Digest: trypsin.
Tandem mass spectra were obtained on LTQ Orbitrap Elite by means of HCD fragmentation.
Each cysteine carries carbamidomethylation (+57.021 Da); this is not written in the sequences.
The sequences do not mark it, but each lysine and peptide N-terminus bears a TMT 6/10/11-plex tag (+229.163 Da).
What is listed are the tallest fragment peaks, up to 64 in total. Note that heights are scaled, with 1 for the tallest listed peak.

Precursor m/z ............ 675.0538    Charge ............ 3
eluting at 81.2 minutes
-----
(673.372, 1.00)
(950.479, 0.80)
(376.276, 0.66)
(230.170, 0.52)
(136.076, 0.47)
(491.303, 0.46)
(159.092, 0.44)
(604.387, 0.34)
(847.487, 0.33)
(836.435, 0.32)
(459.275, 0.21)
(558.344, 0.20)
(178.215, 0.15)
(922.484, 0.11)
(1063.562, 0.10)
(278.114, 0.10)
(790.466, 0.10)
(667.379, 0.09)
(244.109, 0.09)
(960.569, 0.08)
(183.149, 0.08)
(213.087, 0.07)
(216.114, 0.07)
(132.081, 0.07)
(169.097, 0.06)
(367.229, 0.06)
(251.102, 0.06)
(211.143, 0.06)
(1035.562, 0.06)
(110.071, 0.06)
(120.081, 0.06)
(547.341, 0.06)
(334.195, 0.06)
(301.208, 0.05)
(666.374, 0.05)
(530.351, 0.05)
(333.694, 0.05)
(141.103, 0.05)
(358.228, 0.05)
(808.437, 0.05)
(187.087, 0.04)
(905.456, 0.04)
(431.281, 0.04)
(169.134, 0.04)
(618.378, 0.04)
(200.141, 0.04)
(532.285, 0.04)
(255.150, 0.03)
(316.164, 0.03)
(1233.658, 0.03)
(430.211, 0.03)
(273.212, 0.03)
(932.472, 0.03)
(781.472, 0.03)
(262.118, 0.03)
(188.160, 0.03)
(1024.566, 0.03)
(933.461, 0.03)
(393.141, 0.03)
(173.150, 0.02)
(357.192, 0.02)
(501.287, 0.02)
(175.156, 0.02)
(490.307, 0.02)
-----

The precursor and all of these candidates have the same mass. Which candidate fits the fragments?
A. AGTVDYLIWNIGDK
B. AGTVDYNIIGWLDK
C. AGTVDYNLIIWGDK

Selected: B, AGTVDYNIIGWLDK.

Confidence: probable, 90%
Labelled peaks: 376.276 = y1, 491.303 = y2, 604.387 = y3, 790.466 = y4, 847.487 = y5, 960.569 = y6, 301.208 = b1, 358.228 = b2, 459.275 = b3, 558.344 = b4, 673.372 = b5, 836.435 = b6, 950.479 = b7, 1063.562 = b8, 1233.658 = b10, 932.472 = b7-H2O, 273.212 = a1, 431.281 = a3, 530.351 = a4, 808.437 = a6, 922.484 = a7, 1035.562 = a8, 216.114 = int. GW-CO, 244.109 = int. GW, 278.114 = int. YN, 357.192 = int. IGW, 393.141 = int. DYN, 136.076 = Imm-Y, 159.092 = Imm-W, 230.170 = cleaved tag